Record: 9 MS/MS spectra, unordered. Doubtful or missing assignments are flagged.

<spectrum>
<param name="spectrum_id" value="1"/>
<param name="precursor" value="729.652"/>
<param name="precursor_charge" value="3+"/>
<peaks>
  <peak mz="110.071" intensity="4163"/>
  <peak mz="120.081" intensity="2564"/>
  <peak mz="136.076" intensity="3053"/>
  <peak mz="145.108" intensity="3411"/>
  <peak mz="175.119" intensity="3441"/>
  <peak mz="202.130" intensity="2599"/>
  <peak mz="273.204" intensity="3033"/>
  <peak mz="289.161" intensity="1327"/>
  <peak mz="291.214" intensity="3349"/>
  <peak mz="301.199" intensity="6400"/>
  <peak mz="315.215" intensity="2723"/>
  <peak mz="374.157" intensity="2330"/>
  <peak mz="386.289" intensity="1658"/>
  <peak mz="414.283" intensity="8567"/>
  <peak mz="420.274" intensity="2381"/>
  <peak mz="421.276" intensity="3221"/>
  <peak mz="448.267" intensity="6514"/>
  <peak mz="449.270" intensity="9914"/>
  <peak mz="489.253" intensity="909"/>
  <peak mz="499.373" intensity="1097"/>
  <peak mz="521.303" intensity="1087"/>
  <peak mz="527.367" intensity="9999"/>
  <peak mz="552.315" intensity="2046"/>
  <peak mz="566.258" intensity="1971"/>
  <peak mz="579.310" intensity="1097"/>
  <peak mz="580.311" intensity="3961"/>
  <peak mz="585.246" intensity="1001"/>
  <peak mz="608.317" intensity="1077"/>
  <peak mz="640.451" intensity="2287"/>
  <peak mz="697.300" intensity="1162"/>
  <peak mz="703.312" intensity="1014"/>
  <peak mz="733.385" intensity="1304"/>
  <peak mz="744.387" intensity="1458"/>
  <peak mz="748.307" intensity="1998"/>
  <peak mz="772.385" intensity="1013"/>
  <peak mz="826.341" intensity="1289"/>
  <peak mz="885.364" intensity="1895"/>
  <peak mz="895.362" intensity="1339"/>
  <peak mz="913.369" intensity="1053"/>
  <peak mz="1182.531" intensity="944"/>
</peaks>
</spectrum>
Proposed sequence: (+144.10)-EYEMESLFQHYC(+57.02)YSR via the M+1 peak (very high, 98%)
Bond coverage: 8 of 14; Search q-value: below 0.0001; Source protein: Xaa-Pro dipeptidase (Pepd, Q11136); Protein positions: 219-233
What each peak is: 110.071 H immonium, 120.081 F immonium, 136.076 Y immonium, 145.108 cleaved tag, 175.119 y1, 566.258 b3, 585.246 y4, 697.300 b4, 748.307 y5, 826.341 b5, 885.364 y6, 895.362 b6-H2O, 913.369 b6

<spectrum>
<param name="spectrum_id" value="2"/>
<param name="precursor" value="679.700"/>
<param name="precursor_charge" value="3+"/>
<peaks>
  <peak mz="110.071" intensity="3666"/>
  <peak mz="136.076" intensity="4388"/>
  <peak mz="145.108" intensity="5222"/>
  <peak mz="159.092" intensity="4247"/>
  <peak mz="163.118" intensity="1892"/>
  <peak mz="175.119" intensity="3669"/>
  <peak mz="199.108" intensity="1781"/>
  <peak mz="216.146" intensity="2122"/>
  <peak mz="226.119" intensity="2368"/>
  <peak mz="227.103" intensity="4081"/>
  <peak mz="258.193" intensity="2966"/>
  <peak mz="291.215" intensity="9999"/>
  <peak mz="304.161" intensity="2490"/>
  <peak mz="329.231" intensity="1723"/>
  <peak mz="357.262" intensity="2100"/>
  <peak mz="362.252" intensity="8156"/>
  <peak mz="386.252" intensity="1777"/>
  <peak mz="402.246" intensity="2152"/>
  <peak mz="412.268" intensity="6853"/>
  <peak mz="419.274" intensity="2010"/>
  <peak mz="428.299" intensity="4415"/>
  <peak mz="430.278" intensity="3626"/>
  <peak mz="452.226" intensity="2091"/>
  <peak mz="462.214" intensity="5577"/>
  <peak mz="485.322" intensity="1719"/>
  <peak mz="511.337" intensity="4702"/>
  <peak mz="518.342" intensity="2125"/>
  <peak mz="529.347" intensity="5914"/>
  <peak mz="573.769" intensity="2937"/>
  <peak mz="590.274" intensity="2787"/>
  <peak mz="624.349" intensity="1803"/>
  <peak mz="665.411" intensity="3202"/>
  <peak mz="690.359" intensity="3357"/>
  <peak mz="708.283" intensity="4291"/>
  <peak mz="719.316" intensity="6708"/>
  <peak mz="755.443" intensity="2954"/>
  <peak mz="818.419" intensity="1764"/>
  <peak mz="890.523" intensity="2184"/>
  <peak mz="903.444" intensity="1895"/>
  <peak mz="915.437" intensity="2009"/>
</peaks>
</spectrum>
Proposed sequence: (+144.10)-AMDQEITVNPQFVQK(+144.10) via the M+1 peak (high, 90%)
Bond coverage: 9 of 14; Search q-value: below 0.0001; Source protein: COP9 signalosome complex subunit 3 (Cops3, O88543); Protein positions: 392-406
What each peak is: 145.108 cleaved tag, 216.146 b1, 291.215 y1, 402.246 y2-NH3, 419.274 y2, 462.214 b3, 518.342 y3, 590.274 b4, 665.411 y4, 719.316 b5, 890.523 y6, 915.437 b7-H2O

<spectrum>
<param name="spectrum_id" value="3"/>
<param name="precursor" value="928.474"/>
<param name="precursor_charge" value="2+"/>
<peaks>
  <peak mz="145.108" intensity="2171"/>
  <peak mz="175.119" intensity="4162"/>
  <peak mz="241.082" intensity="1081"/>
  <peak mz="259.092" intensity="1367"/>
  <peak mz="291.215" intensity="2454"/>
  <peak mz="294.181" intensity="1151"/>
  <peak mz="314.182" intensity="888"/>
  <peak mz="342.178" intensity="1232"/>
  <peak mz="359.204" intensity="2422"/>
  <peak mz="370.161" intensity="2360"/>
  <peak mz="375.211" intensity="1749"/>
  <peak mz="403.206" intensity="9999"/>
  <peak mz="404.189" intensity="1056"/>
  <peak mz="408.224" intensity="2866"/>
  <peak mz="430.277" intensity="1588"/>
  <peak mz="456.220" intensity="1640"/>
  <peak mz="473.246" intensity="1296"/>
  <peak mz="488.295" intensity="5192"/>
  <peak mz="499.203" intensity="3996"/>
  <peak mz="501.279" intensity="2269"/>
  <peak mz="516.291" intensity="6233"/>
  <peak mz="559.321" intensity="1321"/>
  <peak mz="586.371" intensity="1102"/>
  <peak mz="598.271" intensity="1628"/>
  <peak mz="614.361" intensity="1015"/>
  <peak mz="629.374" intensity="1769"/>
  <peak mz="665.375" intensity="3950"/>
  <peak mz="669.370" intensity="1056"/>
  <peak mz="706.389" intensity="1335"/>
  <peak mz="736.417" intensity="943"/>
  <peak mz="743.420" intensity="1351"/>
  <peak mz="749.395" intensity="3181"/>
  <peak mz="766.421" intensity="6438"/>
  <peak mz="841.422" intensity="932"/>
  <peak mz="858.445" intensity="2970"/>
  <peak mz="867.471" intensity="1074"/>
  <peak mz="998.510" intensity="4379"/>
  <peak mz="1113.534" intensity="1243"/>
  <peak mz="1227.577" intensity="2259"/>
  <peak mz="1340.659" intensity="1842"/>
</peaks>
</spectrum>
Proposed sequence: (+144.10)-SGNLLNDMTPPVNPSR (very high, 99%)
Bond coverage: 11 of 15; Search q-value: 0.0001; Source protein: Calnexin (Canx, P35564); Protein positions: 260-275
What each peak is: 145.108 cleaved tag, 175.119 y1, 294.181 int PPV, 342.178 y3-NH3, 359.204 y3, 375.211 a3, 403.206 b3, 408.224 int PPVN, 456.220 y4-NH3, 473.246 y4, 488.295 a4, 516.291 b4, 629.374 b5, 669.370 y6, 743.420 b6, 749.395 y7-NH3, 766.421 y7, 841.422 b7-NH3, 858.445 b7, 867.471 y8, 998.510 y9, 1113.534 y10, 1227.577 y11, 1340.659 y12

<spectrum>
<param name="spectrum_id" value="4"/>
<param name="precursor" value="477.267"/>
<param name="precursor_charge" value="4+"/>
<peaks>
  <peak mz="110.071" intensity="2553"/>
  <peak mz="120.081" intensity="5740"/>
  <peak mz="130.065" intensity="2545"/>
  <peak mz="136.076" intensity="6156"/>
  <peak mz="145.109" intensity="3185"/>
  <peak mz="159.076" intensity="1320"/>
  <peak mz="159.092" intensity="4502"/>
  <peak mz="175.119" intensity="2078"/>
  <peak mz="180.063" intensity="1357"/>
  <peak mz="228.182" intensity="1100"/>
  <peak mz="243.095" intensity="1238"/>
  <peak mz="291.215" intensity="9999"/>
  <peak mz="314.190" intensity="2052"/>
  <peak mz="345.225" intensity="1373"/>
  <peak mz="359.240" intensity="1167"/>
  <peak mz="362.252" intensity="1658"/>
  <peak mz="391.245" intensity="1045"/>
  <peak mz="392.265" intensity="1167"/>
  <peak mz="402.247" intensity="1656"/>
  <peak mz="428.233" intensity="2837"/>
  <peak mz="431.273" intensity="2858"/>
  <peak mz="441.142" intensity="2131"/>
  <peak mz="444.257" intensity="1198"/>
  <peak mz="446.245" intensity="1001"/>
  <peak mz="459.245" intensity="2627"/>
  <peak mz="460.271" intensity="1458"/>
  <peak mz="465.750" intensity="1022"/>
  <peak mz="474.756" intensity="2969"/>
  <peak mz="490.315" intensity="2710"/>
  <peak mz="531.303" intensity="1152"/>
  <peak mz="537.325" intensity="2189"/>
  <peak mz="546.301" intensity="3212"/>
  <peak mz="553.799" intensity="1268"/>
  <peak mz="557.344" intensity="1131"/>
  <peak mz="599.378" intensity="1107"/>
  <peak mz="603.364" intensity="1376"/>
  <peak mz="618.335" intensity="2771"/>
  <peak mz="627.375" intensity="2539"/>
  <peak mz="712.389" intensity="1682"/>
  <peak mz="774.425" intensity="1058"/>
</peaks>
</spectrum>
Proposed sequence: (+144.10)-VFVHYTGWLLDGT(-18.01)K(+144.10) (low, 50%); else (+144.10)-VFVHYTGWLLD(-18.01)GTK(+144.10) (very low, 30%); else anything else (very low, 20%)
What each peak is, taking the likeliest candidate: 110.071 H immonium, 120.081 F immonium, 136.076 Y immonium, 145.109 cleaved tag, 159.076 int TG, 159.092 W immonium, 291.215 y1, 314.190 b4^2, 391.245 b2, 431.273 y3, 446.245 b6^2, 465.750 b7-H2O^2, 474.756 b7^2, 490.315 b3, 546.301 y4, 599.378 a4, 627.375 b4

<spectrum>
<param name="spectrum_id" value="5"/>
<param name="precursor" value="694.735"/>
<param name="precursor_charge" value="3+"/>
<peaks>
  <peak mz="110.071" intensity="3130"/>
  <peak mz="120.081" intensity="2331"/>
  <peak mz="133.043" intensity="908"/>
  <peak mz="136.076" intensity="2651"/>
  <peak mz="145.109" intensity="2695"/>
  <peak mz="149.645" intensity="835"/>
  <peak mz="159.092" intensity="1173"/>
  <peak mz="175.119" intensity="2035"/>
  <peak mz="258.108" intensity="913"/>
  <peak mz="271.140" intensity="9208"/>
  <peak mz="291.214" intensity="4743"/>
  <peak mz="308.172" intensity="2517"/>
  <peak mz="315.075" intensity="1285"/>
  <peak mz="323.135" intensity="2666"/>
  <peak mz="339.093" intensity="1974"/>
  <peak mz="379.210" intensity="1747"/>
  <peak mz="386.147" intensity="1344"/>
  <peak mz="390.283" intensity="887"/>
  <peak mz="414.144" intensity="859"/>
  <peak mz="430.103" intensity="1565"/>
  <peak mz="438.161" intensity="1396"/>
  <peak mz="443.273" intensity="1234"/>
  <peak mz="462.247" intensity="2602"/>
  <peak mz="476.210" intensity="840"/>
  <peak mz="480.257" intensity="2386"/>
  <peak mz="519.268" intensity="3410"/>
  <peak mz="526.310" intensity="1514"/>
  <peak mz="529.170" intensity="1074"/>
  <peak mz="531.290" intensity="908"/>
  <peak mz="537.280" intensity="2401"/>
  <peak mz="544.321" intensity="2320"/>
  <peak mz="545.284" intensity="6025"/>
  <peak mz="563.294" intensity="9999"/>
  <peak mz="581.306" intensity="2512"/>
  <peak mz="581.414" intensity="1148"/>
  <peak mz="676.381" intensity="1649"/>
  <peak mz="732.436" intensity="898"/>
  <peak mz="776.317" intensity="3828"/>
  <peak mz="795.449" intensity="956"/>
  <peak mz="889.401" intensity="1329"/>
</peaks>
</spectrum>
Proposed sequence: (+144.10)-QAVTPPGLQEAINDLVK(+144.10) via the M+1 peak (high, 90%)
Bond coverage: 6 of 16; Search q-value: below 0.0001; Source protein: Phosphoacetylglucosamine mutase (Pgm3, Q9CYR6); Protein positions: 470-486
What each peak is: 145.109 cleaved tag, 291.214 y1, 390.283 y2, 443.273 b3, 526.310 b4-H2O, 544.321 b4, 732.436 y5, 795.449 b7

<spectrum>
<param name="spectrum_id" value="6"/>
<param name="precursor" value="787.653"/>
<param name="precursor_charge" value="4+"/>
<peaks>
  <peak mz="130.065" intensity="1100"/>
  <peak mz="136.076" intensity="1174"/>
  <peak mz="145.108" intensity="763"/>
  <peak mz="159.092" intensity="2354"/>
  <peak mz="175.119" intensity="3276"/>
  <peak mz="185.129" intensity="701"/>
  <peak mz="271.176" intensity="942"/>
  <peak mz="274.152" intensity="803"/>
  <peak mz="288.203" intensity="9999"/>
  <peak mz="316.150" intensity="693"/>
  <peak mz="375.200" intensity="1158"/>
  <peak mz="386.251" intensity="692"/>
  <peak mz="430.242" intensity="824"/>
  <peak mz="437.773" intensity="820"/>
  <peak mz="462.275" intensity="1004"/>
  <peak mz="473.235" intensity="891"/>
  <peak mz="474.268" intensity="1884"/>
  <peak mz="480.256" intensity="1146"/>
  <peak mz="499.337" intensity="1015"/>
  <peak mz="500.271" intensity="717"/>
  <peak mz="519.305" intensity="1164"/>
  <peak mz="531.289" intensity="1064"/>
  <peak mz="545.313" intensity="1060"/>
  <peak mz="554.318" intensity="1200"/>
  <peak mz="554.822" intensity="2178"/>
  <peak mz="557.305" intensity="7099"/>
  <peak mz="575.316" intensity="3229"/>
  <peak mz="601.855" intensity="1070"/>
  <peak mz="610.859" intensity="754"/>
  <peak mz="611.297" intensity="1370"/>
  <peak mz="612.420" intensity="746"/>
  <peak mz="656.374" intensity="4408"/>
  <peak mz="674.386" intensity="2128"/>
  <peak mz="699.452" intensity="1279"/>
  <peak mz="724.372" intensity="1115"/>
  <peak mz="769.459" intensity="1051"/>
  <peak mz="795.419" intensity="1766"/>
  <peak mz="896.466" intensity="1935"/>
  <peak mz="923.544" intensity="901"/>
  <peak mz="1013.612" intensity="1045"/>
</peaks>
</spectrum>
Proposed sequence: (+144.10)-LAGILSHSPSLLNETSEN(+0.98)GWTALMYAAR (low, 60%); else (+144.10)-LAGILSHSPSLLN(+0.98)ETSENGWTALMYAAR (very low, 20%); else (+144.10)-LAGILSHSPSLLNETSENGWTALMYAAR via the M+1 peak (very low, 10%)
Source protein: NAD-capped RNA hydrolase NUDT12 (Nudt12, Q9DCN1); Protein positions: 28-55
What each peak is, taking the likeliest candidate: 136.076 Y immonium, 145.108 cleaved tag, 159.092 W immonium, 175.119 y1, 386.251 b3, 462.275 b8^2, 480.256 y4, 499.337 b4, 545.313 b10-H2O^2, 554.318 b10^2, 601.855 b11-H2O^2, 610.859 b11^2, 611.297 y5, 612.420 b5, 699.452 b6, 795.419 y7, 896.466 y8, 923.544 b8

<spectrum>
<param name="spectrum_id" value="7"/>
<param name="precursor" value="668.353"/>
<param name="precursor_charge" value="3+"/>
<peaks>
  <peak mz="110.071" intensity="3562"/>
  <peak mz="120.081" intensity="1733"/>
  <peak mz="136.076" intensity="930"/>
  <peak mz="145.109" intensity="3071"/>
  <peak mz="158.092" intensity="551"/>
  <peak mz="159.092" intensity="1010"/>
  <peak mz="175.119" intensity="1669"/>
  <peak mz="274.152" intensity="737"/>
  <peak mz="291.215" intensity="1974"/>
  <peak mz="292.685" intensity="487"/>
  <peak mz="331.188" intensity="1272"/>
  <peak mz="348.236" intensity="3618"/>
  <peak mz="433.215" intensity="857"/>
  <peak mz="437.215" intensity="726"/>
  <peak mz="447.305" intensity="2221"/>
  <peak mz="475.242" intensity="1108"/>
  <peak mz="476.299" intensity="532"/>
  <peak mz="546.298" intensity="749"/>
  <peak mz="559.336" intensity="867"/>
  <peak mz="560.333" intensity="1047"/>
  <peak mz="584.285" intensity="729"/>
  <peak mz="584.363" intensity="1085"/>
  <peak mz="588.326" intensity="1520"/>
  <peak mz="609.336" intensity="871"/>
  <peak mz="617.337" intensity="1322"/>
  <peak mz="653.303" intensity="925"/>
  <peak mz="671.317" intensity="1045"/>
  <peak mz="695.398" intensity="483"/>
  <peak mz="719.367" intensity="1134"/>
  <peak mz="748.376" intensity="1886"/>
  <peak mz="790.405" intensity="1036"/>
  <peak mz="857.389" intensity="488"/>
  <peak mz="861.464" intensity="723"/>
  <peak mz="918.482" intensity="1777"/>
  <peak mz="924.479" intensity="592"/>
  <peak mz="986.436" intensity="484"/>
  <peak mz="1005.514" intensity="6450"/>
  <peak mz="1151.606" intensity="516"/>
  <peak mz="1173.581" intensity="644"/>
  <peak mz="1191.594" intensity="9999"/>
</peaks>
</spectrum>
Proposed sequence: (+144.10)-FLATHHNLSLDIFSSR via the M+1 peak (very low, 35%); else (+144.10)-FLATHHN(+0.98)LSLDIFSSR (very low, 30%); else anything else (very low, 35%)
What each peak is, taking the likeliest candidate: 110.071 H immonium, 120.081 F immonium, 145.109 cleaved tag, 158.092 y1-NH3, 175.119 y1, 476.299 b3, 559.336 b4-H2O, 609.336 y5, 790.405 y14-H2O^2, 924.479 y8, 1151.606 y10

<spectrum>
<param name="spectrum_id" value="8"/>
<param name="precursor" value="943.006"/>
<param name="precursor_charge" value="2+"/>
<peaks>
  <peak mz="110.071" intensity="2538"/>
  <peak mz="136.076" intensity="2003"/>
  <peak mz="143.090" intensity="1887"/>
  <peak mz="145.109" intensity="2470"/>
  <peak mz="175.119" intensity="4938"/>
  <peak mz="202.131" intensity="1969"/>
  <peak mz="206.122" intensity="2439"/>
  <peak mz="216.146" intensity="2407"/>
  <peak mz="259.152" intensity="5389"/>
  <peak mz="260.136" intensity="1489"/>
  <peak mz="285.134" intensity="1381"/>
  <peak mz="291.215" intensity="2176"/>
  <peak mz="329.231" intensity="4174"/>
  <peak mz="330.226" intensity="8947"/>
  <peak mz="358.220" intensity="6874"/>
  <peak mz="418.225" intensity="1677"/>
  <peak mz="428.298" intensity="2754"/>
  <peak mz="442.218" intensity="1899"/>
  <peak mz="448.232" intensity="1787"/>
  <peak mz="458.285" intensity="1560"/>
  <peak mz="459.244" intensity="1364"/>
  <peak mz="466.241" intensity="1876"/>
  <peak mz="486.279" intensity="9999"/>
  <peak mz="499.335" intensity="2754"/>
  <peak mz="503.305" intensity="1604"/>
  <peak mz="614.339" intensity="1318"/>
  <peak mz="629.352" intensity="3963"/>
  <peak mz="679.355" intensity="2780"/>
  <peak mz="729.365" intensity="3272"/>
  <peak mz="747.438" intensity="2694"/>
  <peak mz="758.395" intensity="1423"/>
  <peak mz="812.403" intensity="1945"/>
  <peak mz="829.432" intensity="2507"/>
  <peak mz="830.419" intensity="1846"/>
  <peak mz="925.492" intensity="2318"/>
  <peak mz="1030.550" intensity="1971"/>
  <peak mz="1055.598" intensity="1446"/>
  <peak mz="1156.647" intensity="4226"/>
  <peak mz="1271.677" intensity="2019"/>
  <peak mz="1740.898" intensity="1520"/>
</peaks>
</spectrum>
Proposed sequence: (+144.10)-GGVQQDTILAEGLHFR (very high, 99%)
Bond coverage: 12 of 15; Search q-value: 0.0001; Source protein: Prohibitin-2 (Phb2, O35129); Protein positions: 56-71
What each peak is: 110.071 H immonium, 145.109 cleaved tag, 175.119 y1, 202.131 b1, 259.152 b2, 285.134 int HF, 330.226 a3, 358.220 b3, 442.218 y3-NH3, 458.285 a4, 459.244 y3, 486.279 b4, 614.339 b5, 629.352 y5, 729.365 b6, 758.395 y6, 812.403 b7-H2O, 829.432 y7, 830.419 b7, 925.492 b8-H2O, 1055.598 y9, 1156.647 y10, 1271.677 y11

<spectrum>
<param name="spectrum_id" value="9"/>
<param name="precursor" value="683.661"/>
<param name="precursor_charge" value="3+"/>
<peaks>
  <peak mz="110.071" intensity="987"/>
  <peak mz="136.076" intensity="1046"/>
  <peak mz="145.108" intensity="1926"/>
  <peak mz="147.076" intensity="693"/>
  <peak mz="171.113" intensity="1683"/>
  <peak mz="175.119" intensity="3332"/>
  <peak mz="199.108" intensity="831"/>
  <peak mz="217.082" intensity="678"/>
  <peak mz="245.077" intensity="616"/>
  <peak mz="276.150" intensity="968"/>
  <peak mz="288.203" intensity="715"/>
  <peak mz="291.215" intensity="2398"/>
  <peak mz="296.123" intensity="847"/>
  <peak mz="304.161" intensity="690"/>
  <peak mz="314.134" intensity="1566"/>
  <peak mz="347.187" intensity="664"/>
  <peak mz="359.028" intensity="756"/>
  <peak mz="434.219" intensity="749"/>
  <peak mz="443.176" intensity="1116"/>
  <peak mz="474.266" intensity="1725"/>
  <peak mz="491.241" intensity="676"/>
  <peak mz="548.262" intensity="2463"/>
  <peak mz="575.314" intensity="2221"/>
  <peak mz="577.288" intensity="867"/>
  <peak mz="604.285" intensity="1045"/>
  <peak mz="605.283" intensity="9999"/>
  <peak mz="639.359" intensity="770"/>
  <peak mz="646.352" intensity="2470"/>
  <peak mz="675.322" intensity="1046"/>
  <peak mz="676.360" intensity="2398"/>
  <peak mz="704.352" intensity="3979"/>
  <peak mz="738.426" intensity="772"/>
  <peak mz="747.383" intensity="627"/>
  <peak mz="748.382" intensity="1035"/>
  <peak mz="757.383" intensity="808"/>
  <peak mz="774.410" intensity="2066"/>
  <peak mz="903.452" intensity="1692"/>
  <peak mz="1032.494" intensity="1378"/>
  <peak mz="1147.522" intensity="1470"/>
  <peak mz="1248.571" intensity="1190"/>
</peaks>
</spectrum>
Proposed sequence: (+144.10)-MASGGGVPTDEEQATGLER (very high, 99%)
Bond coverage: 17 of 18; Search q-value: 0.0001
What each peak is: 145.108 cleaved tag, 171.113 int GL, 175.119 y1, 199.108 int PT, 217.082 int TD, 245.077 int DE, 276.150 b1, 296.123 int PTD-H2O, 304.161 y2, 314.134 int PTD, 347.187 b2, 434.219 b3, 443.176 int PTDE, 474.266 y4, 491.241 b4, 548.262 b5, 575.314 y5, 577.288 a6, 605.283 b6, 646.352 y6, 676.360 a7, 704.352 b7, 757.383 y7-NH3, 774.410 y7, 903.452 y8, 1032.494 y9, 1147.522 y10, 1248.571 y11

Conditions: Source organism: Mus musculus. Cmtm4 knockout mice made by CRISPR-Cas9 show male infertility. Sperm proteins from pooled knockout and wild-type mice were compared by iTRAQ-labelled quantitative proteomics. Pooled sperm proteins reduced with DTT, alkylated with iodoacetamide, trypsin digested overnight, iTRAQ labelled; analysed on a Q Exactive. Sample details: material: sperm; itraq mix: Cmtm4 knockout and wild type. The digest was prepared with trypsin. The spectra were recorded on Q Exactive.